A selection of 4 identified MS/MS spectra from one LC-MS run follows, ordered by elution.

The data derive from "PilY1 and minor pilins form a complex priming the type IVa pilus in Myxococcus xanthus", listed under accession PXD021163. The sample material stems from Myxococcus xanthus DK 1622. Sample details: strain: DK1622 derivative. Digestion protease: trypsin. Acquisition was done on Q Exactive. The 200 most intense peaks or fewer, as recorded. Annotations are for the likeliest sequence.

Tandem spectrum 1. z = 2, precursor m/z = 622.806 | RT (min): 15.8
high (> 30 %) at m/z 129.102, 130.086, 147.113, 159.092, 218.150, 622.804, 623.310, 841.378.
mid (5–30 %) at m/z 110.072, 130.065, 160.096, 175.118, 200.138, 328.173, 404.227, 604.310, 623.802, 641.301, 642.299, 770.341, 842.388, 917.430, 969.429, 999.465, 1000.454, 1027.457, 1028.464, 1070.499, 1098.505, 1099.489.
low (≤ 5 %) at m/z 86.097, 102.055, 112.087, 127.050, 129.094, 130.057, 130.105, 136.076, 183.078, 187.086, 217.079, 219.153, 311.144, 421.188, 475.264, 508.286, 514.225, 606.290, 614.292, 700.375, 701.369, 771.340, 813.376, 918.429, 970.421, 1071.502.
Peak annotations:
147.113  y1
218.150  y2
404.227  y3
475.264  y4
604.310  y5
917.430  y8
328.173  b3
641.301  b6
770.341  b7
841.378  b8
421.188  b8++
1027.457  b9
514.225  b9++
1098.505  b10
129.102  y1-H2O
130.086  y1-NH3
200.138  y2-H2O
311.144  b3-NH3
999.465  a9
1070.499  a10
614.292  prec-NH3++
622.804  prec++
102.055  imm. E
112.087  imm. R-NH3
159.092  imm. W
160.096  imm. W isotope
219.153  y2 isotope
623.310  prec++ isotope
642.299  b6 isotope
771.340  b7 isotope
842.388  b8 isotope
918.429  y8 isotope
1028.464  b9 isotope
1071.502  a10 isotope
Possible peptides:
* GNRPTDEAWAK (almost certain)

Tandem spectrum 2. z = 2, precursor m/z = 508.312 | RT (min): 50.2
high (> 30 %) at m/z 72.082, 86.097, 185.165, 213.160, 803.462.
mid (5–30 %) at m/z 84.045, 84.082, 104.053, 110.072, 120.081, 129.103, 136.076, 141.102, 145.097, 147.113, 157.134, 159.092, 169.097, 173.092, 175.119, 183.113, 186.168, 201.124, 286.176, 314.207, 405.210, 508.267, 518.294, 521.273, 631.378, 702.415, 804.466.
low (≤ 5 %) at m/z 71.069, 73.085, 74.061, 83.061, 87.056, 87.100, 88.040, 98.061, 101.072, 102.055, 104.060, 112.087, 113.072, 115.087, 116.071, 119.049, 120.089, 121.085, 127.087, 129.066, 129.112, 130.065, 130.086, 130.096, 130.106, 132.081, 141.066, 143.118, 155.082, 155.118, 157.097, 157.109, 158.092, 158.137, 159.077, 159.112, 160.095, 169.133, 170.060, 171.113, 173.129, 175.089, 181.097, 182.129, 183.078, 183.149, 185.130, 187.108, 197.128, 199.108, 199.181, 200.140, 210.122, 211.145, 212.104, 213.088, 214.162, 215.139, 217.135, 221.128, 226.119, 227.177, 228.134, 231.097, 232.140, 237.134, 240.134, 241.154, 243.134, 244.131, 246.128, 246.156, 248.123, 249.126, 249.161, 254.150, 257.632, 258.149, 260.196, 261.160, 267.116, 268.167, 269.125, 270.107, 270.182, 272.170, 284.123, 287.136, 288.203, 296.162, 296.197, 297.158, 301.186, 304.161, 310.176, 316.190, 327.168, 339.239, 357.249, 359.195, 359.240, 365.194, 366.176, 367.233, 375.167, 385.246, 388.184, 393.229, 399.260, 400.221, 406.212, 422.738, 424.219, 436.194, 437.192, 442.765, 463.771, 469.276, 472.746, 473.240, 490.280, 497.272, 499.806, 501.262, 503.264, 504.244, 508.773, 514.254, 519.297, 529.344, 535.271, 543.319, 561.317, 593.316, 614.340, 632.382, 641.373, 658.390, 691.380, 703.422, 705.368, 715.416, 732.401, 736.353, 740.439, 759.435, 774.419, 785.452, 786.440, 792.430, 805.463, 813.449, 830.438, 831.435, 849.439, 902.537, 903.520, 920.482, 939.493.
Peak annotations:
175.119  y1
304.161  y2
405.210  y3
518.294  y4
631.378  y5
316.190  y5++
702.415  y6
803.462  y7
902.537  y8
213.160  b2
314.207  b3
385.246  b4
157.109  y1-H2O
158.092  y1-NH3
287.136  y2-NH3
388.184  y3-NH3
785.452  y7-H2O
786.440  y7-NH3
393.229  y7-H2O++
442.765  y8-H2O++
296.197  b3-H2O
367.233  b4-H2O
185.165  a2
357.249  a4
145.097  internal-TA-CO
155.082  internal-TA-H2O
157.134  internal-AL-CO
173.092  internal-TA
173.129  internal-VT-CO
183.113  internal-VT-H2O
185.130  internal-AL
197.128  internal-IT-H2O
199.181  internal-LI-CO
201.124  internal-VT
213.088  internal-TE-H2O
215.139  internal-IT
227.177  internal-LI
231.097  internal-TE
268.167  internal-TAL-H2O
286.176  internal-TAL
399.260  internal-TALI
72.082  imm. V
74.061  imm. T
84.045  imm. E-H2O
86.097  imm. L/I
102.055  imm. E
112.087  imm. R-NH3
73.085  imm. V isotope
87.100  imm. L/I isotope
158.137  internal-AL-CO isotope
186.168  a2 isotope
214.162  b2 isotope
406.212  y3 isotope
519.297  y4 isotope
632.382  y5 isotope
703.422  y6 isotope
804.466  y7 isotope
805.463  y7 2nd isotope
Possible peptides:
* LVTALITER (almost certain)

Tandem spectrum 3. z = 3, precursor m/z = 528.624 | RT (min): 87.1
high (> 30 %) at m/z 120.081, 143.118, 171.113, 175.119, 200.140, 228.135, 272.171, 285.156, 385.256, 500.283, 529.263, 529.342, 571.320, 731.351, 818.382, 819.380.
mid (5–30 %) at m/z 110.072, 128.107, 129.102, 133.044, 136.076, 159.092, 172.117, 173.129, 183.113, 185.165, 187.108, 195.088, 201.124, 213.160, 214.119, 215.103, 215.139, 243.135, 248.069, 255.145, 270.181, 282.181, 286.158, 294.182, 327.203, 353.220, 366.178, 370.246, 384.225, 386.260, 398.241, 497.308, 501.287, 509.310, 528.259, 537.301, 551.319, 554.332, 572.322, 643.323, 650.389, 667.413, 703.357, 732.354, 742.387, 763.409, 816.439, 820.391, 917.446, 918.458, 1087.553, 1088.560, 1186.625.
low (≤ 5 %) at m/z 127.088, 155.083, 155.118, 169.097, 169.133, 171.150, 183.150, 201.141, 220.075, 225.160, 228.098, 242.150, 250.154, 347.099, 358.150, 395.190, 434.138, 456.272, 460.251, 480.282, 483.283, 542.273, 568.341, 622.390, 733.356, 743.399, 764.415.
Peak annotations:
175.119  y1
272.171  y2
385.256  y3
500.283  y4
571.320  y5
731.351  y6
366.178  y6++
818.382  y7
917.446  y8
1087.553  y10
1186.625  y11
171.113  b2
285.156  b3
398.241  b4
497.308  b5
554.332  b6
667.413  b7
255.145  y2-NH3
480.282  b5-NH3
537.301  b6-NH3
650.389  b7-NH3
143.118  a2
370.246  a4
169.097  internal-VS-H2O
185.165  internal-IV-CO
187.108  internal-VS
200.140  internal-NI-CO
213.160  internal-IV
214.119  internal-VN
220.075  internal-SC(+57.02)-CO
228.135  internal-NI
248.069  internal-SC(+57.02)
270.181  internal-IVG
327.203  internal-VNI
347.099  internal-C(+57.02)AD
384.225  internal-NIVG
133.044  imm. C(cam)
172.117  b2 isotope
201.141  internal-NI-CO isotope
286.158  b3 isotope
386.260  y3 isotope
501.287  y4 isotope
572.322  y5 isotope
732.354  y6 isotope
733.356  y6 2nd isotope
819.380  y7 isotope
820.391  y7 2nd isotope
1088.560  y10 isotope
Possible peptides:
* AVNIVGLVSC(+57.02)ADLPR (almost certain)

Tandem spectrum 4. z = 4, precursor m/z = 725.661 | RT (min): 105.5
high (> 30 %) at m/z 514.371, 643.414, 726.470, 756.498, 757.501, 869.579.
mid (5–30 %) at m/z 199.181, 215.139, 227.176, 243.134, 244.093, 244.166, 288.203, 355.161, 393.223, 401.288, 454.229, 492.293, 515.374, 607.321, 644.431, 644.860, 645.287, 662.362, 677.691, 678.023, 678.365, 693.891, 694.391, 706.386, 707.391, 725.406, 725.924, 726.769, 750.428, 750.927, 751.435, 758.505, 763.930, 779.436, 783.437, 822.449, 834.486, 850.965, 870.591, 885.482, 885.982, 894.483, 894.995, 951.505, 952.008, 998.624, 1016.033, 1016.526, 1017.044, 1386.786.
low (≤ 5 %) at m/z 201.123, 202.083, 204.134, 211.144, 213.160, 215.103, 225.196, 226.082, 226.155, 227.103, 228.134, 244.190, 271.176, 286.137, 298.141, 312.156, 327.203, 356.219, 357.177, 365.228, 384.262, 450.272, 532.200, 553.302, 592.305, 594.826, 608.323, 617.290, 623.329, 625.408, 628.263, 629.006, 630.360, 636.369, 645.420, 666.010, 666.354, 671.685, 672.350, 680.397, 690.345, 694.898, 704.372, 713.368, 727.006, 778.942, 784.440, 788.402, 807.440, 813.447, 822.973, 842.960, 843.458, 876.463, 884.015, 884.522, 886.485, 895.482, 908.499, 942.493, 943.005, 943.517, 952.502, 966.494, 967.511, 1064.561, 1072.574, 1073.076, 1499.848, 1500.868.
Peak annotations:
288.203  y2
401.288  y3
514.371  y4
643.414  y5
756.498  y6
869.579  y7
998.624  y8
393.223  b4
492.293  b5
607.321  b6
706.386  b7
834.486  b8
594.826  b11++
1386.786  b13
693.891  b13++
1499.848  b14
750.428  b14++
778.942  b15++
822.449  b16++
850.965  b17++
894.483  b18++
951.505  b19++
1016.033  b20++
677.691  b20+++
1072.574  b21++
271.176  y2-NH3
384.262  y3-NH3
625.408  y5-H2O
813.447  b16-H2O++
885.482  b18-H2O++
942.493  b19-H2O++
943.005  b19-NH3++
365.228  a4
199.181  internal-LI-CO
202.083  internal-SN
213.160  internal-VL
215.103  internal-VD
215.139  internal-EL-CO
226.082  internal-NE-H2O
226.155  internal-KP
227.103  internal-PE
227.176  internal-LI
228.134  internal-QV
243.134  internal-EL
244.093  internal-NE
327.203  internal-QVV
355.161  internal-PEQ
356.219  internal-ELI
357.177  internal-EQV
454.229  internal-PEQV
553.302  internal-PEQVV
515.374  y4 isotope
608.323  b6 isotope
678.023  b20+++ isotope
694.391  b13++ isotope
694.898  b13++ 2nd isotope
707.391  b7 isotope
750.927  b14++ isotope
751.435  b14++ 2nd isotope
757.501  y6 isotope
758.505  y6 2nd isotope
870.591  y7 isotope
885.982  b18-H2O++ isotope
886.485  b18-H2O++ 2nd isotope
952.008  b19++ isotope
952.502  b19++ 2nd isotope
1016.526  b20++ isotope
1073.076  b21++ isotope
Possible peptides:
* LAAHVDVKPEQVVLGSGSNELIELLIR (almost certain)